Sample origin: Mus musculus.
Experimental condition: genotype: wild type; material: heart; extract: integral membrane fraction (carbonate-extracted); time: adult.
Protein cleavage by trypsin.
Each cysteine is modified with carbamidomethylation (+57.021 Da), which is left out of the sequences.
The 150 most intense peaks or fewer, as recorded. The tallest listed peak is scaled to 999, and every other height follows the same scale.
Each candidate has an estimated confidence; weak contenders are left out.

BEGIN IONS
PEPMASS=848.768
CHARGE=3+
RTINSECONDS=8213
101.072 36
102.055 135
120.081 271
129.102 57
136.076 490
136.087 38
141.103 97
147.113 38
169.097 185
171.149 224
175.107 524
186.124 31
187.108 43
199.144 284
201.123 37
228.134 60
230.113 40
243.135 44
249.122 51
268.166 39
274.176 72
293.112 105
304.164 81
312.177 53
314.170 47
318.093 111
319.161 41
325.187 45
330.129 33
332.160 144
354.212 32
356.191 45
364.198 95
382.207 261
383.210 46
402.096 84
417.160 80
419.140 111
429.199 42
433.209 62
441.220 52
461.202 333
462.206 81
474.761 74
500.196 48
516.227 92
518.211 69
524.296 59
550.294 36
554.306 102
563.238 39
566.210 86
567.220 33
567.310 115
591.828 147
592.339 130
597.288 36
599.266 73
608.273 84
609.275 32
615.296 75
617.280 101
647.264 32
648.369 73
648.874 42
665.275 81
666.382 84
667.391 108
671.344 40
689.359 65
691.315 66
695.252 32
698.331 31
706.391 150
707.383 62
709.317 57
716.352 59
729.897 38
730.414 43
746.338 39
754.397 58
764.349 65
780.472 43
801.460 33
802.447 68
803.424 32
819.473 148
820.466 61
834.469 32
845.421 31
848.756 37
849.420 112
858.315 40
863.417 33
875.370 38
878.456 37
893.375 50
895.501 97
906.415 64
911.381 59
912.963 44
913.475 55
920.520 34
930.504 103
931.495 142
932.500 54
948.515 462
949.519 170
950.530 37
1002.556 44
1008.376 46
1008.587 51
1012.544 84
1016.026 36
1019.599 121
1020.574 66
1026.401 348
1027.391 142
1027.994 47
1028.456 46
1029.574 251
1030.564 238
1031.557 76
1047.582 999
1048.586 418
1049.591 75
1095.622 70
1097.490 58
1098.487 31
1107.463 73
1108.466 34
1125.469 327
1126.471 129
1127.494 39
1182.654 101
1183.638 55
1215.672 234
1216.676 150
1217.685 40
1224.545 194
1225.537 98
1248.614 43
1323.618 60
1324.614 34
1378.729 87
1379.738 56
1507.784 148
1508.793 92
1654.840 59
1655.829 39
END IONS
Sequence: [Formyl]-KGPAPLNLEVPAYEFTSDDVVVVG (prob. 60%) / something unlisted (prob. 40%)
Peaks accounted for:
imm. E: 102.055
imm. F: 120.081
a1: 129.102
imm. Y: 136.076
internal PA-CO: 141.103
internal PA: 169.097
internal VV-CO: 171.149
y2: 175.107
a2: 186.124
internal VV: 199.144
internal LN: 228.134
internal LE: 243.135
internal FT: 249.122
internal VPA: 268.166
y3: 274.176
internal YE: 293.112
internal DVV: 314.170
internal SDD: 318.093
internal PLN: 325.187
internal DDV: 330.129
internal PAY: 332.160
a4: 354.212
b4-H2O: 364.198
b4: 382.207
b4 iso1: 383.210
internal SDDV: 417.160
internal TSDD: 419.140
internal DDVV: 429.199
internal PAYE: 461.202
internal PAYE iso1: 462.206
b9++: 474.761
b10++: 524.296
internal PLNLE: 567.310
b6: 592.339
internal PAYEF: 608.273
internal PAYEF iso1: 609.275
internal PLNLEV: 666.382
b7-NH3: 689.359
b7: 706.391
internal PAYEFT: 709.317
b14++: 754.397
b8-H2O: 801.460
b8-NH3: 802.447
b8: 819.473
b16++: 878.456
b17-H2O++: 912.963
a9: 920.520
b9-H2O: 930.504
b9-NH3: 931.495
b9-NH3 iso1: 932.500
b9: 948.515
b9 iso1: 949.519
b9 iso2: 950.530
b19-H2O++: 1027.994
b10-H2O: 1029.574
b10-NH3: 1030.564
b10: 1047.582
b10 iso1: 1048.586
b10 iso2: 1049.591
b12: 1215.672
b12 iso1: 1216.676
b12 iso2: 1217.685
b13: 1378.729
b13 iso1: 1379.738
b14: 1507.784
b14 iso1: 1508.793
b15: 1654.840